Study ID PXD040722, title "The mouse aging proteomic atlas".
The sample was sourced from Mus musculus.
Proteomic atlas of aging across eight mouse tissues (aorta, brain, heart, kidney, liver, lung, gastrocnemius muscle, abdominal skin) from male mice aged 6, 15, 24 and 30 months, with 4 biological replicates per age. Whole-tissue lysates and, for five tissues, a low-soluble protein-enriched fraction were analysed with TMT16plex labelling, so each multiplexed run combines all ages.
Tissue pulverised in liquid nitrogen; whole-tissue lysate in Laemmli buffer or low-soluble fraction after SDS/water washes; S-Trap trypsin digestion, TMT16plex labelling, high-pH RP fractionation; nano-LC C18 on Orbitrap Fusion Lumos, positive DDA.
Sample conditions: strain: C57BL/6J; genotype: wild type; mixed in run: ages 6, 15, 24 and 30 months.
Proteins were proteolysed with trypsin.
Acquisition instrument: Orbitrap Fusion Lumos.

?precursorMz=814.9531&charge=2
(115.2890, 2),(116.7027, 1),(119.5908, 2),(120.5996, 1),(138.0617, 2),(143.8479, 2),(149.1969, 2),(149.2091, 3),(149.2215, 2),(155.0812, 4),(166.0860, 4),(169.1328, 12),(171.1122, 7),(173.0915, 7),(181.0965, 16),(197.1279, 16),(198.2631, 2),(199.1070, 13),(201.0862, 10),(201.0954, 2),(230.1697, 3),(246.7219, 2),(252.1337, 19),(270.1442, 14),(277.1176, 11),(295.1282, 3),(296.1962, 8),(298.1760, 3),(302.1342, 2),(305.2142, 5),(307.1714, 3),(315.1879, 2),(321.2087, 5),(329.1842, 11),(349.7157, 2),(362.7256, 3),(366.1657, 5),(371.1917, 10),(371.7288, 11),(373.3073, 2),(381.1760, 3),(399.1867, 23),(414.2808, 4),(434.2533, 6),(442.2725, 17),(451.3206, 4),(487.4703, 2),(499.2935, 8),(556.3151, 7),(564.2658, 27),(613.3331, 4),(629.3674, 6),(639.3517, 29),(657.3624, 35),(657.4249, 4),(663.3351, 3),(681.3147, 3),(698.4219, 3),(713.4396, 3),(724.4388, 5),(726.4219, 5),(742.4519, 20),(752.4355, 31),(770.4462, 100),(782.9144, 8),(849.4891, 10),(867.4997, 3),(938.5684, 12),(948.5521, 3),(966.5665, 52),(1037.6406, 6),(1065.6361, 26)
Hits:
  (+304.21)-HGGTIPVVPTAEF	99%
Elemental formula: C69[13C]7H118N16[15N]2O21
Theoretical neutral mass: 1627.8894 Da
Mass error: +1.3 ppm
Intensity explained: 85%
Bonds covered: 11 of 12
Species: Mus musculus
Measured neutral mass: 1627.892 Da
Specificity: one end was not made by the enzyme
Peak assignments: int. TA-H2O 155.0812; y1 166.0860; int. PV-CO 169.1328; int. PT-CO 171.1122; int. TA 173.0915; int. PT-H2O 181.0965; int. PV 197.1279; int. PT 199.1070; int. AE 201.0862; int. PTA-H2O 252.1337; int. PTA 270.1442; y2-H2O 277.1176; y2 295.1282; int. PVV 296.1962; int. VPT 298.1760; int. TAE 302.1342; intact tag 305.2142; int. GGTI 329.1842; y3 366.1657; int. PTAE 399.1867; a1 414.2808; b6++ 434.2533; b1 442.2725; b2 499.2935; b3 556.3151; y5 564.2658; a4 629.3674; b4-H2O 639.3517; b4 657.3624; y6 663.3351; a5 742.4519; b5-H2O 752.4355; b5 770.4462; b6-H2O 849.4891; b6 867.4997; a7 938.5684; b7-H2O 948.5521; b7 966.5665; a8 1037.6406; b8 1065.6361